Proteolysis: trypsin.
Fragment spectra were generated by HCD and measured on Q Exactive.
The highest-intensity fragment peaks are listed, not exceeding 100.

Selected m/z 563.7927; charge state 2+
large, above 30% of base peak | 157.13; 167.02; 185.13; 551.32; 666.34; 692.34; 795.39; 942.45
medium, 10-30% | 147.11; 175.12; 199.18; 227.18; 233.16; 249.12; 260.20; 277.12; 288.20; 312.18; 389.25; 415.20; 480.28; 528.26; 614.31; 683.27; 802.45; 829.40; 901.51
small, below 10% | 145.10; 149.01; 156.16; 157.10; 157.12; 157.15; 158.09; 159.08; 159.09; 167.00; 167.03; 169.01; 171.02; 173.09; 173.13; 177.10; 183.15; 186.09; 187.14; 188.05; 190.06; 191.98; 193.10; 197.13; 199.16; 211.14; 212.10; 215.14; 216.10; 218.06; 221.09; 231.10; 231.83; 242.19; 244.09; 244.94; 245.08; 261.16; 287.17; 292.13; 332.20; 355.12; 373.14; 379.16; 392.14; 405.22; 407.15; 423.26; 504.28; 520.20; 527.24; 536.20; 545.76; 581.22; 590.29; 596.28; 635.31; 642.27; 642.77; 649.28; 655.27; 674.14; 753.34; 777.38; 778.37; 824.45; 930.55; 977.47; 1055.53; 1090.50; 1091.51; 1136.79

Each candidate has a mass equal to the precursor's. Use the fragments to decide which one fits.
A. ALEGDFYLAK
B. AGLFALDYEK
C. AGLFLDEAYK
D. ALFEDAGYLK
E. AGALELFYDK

Candidate D. Matching b and y ions: 5 for A, 3 for B, 3 for C, 11 for D and 3 for E.

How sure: 0.99
Assigned peaks:
  147.11 y1 +K
  260.20 y2 +L
  423.26 y3 +Y
  480.28 y4 +G
  551.32 y5 +A
  666.34 y6 +D
  795.39 y7 +E
  942.45 y8 +F
  1055.53 y9 +L
  185.13 b2 +AL
  332.20 b3 +F
  242.19 y2-H2O
  777.38 y7-H2O
  157.13 a2
  193.10 int GY-CO
  221.09 int GY
  233.16 int LF-CO
  244.09 int DAG
  245.08 int ED
  249.12 int FE-CO
  261.16 int LF
  277.12 int FE
  292.13 int AGY
  373.14 int EDAG
  392.14 int FED
  405.22 int AGYL
  407.15 int DAGY